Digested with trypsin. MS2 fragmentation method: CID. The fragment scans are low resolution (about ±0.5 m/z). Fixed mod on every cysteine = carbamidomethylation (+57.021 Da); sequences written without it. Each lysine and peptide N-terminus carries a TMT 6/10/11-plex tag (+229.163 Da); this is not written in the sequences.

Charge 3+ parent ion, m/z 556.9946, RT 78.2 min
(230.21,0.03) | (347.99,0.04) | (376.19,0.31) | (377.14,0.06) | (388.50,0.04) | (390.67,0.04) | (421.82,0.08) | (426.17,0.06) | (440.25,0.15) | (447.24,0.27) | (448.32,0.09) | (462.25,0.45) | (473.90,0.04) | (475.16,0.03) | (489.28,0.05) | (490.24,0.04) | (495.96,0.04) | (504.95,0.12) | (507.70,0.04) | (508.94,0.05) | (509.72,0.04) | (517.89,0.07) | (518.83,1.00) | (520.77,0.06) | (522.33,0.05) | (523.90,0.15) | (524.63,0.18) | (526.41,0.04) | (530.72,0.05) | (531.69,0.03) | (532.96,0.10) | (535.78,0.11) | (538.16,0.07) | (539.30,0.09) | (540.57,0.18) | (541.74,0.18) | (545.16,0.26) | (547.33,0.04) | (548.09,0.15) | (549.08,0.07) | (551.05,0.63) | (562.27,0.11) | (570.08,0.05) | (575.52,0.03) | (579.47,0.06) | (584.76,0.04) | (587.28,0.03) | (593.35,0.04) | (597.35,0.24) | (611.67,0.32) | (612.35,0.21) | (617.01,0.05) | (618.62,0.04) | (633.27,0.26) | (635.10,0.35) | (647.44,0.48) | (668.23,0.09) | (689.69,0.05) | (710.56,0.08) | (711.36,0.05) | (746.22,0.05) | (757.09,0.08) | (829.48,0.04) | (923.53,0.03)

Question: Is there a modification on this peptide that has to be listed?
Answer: No, nothing to report.

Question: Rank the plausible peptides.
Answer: QHLSVELADAK, secure, 98%

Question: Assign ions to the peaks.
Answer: 376.19 (y1); 377.14 (y1 iso1); 447.24 (y2); 448.32 (y2 iso1); 462.25 (b6 2+); 518.83 (b7 2+); 545.16 (y3-NH3 or b8-H2O 2+); 551.05 (prec-H2O 3+); 562.27 (y3); 611.67 (b9 2+); 633.27 (y4); 647.44 (b10 2+); 923.53 (b6)

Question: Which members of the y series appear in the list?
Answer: y1, y2, y3 and y4.

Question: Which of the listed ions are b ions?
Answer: b6, b7, b9 and b10.

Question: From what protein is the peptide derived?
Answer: Girdin (CCDC88A, Q3V6T2, Homo sapiens), residues 247 to 257; number of other genes with the same peptide: 1.